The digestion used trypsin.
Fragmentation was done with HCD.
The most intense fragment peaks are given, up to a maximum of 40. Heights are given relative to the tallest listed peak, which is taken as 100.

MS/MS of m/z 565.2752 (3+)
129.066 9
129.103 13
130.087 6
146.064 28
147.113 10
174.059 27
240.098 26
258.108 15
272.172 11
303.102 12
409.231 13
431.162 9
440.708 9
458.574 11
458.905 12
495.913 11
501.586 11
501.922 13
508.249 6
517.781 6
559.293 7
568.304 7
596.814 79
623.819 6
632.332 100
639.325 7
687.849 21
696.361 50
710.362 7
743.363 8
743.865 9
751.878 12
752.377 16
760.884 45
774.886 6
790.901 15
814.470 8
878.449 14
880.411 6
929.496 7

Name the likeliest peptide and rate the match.
[Acetyl]-MEQAGTRPAATEHPR
Confidence in the match: confident, 99%

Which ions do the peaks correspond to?
y12²⁺: 632.33
y11²⁺: 596.81
y13²⁺: 696.36
y14²⁺: 760.88
a1: 146.06
b1: 174.06
int(EQ-H2O): 240.10
y13-NH3²⁺: 687.85
y14-NH3²⁺: 752.38
int(EQ): 258.11
y8: 878.45
y3: 409.23
y14-H2O²⁺: 751.88
b2: 303.10
y2: 272.17
int(AG): 129.07
b3: 431.16
y10-H2O²⁺: 559.29
y5: 639.33
y6: 710.36
y10²⁺: 568.30
y12-NH3²⁺: 623.82
y9²⁺: 517.78

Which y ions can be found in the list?
y2, y3, y5, y6, y8, y9, y10, y11, y12, y13 and y14.

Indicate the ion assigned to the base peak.
Ion: y12²⁺. m/z: 632.332. Corresponds to the last 12 residues (AGTRPAATEHPR), charge 2+.

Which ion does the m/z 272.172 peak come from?
The peak at m/z 272.172 is assigned to y2, which represents the last 2 residues (PR), charge 1+.